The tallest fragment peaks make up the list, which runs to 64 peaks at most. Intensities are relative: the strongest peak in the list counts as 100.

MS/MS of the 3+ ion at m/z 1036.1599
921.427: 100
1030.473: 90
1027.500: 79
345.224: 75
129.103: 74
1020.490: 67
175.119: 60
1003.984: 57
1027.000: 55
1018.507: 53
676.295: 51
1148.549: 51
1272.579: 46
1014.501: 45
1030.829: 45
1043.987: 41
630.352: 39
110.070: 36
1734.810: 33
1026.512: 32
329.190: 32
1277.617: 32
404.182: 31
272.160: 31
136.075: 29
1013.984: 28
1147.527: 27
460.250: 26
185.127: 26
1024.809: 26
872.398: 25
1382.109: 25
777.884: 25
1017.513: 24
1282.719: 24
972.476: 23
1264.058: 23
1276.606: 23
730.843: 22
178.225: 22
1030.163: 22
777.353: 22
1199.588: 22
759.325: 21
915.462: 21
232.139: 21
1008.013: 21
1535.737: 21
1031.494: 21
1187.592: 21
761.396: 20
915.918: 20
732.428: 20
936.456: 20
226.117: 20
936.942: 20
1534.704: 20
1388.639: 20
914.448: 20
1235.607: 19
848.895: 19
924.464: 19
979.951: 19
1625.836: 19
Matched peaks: 921.427 y8, 1030.473 prec-NH3+++, 345.224 y3, 1020.490 y9, 175.119 y1, 1148.549 y10, 1272.579 y22++, 1043.987 b18++, 630.352 y6, 110.070 immonium H, 1734.810 y15, 1277.617 y11 iso1, 272.160 b3, 136.075 immonium Y, 1147.527 y20++, 460.250 y4, 185.127 b2, 777.884 b14-H2O++, 1264.058 y22-NH3++, 1276.606 y11, 1030.163 prec-H2O+++, 759.325 y13-NH3++, 232.139 y2, 761.396 y7, 915.918 b16++, 1534.704 y13, 1388.639 y12-NH3, 1235.607 b11, 979.951 b17++
Candidate: LASYKSYSSTFHSLEEQQVC(cam)MAVDIGR
P(correct): 99%
Runners-up: n/a
Theoretical neutral mass: 3105.4536 Da
Mass error: +1.4 ppm
Bond coverage: 17 of 26
Observed mass: 3105.458 Da
Residues whose order the peaks leave open: L1-A2, Y4-K5, S6-Y7, S8-F11, S13-L14, A22-V23

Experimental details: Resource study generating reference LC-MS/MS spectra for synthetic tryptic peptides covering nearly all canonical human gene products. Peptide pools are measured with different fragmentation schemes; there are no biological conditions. The sample: run type: standard. Frag. method: HCD. No biological sample was used; the peptides were synthesised.